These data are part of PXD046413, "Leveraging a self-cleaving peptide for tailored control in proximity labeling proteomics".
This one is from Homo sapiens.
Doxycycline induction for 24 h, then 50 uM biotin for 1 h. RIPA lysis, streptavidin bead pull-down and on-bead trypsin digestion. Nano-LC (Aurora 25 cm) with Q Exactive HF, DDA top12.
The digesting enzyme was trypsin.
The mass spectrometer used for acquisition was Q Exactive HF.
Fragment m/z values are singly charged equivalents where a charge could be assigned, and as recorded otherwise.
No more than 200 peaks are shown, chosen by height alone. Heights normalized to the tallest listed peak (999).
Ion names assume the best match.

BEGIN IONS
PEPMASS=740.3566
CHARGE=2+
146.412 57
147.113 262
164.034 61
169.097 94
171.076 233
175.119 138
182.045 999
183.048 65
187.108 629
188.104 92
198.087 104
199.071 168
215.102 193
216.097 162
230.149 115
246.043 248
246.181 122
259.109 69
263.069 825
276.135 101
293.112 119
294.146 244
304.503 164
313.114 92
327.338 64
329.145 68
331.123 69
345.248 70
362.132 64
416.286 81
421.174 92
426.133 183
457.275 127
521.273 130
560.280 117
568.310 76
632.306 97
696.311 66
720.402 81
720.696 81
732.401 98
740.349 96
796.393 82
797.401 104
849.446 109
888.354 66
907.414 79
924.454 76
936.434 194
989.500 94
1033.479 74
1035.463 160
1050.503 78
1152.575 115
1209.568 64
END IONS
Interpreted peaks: 147.113 y1 +K; 246.181 y2 +V; 345.248 y3 +V; 416.286 y4 +A; 720.402 y6 +NW(kyn); 849.446 y7 +E; 215.102 b2 +DV; 329.145 b3 +N; 187.108 a2; 313.114 int NSE-H2O; 331.123 int NSE
Putative peptide: DVNTNSENW(kyn)AVVK
Conf.: highly likely
Calculated mass: 1478.7001 Da | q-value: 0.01 | Source protein: 3'-5' RNA helicase YTHDC2 (YTHDC2, Q9H6S0) | Protein positions: 960-972 | Precursor neutral mass: 1478.699 Da | Order taken from the database: D1-V2, T4-S6, N8-W9